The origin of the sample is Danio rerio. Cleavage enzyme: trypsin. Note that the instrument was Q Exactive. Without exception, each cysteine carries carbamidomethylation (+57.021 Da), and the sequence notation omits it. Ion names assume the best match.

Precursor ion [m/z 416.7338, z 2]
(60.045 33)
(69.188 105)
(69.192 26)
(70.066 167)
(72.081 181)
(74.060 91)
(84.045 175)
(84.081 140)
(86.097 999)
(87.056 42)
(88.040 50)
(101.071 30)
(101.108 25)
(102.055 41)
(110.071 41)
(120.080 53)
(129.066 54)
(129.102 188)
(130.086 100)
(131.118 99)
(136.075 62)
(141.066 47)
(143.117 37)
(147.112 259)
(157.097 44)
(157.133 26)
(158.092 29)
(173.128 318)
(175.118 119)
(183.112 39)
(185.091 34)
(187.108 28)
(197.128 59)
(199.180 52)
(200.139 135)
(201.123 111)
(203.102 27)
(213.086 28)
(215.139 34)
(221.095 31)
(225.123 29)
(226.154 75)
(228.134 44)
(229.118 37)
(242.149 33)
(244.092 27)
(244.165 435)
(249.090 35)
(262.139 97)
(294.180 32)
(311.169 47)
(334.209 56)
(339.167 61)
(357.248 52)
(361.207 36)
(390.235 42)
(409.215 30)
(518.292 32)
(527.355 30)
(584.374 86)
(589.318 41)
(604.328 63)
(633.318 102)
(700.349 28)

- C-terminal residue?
  K, lysine.

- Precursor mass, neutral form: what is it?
  Multiplying (m/z − 1.00728) by 2 gives a neutral mass of 831.453 Da.

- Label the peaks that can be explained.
  - y1 +K, 147.11
- y2 +P, 244.17
- y3 +L, 357.25
- y5 +GL, 527.36
- y6 +G, 584.37
- b2 +M(+15.99)T, 249.09
- y1-H2O, 129.10
- y1-NH3, 130.09
- y2-H2O, 226.15
- y7-H2O^2, 334.21
- b2-CH4SO, 185.09
- a2, 221.10
- internal-GGL, 228.13
- Imm-P, 70.07
- Imm-T, 74.06
- Imm-K-NH3, 84.08
- Imm-L/I, 86.10
- Imm-K, 101.11

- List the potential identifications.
  M(+15.99)TGGLLPK
Posterior probability: 98%
Lower-ranked matches: none close

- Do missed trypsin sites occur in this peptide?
  No missed sites.

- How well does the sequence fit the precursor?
  The calculated m/z comes out at 416.7335, for an error of +0.7 ppm.

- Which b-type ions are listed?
  b2.

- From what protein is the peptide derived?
  Zgc:123103 (zgc:123103, Q3B7G2), residues 300 to 307; the same sequence is also encoded elsewhere (other genes: 2).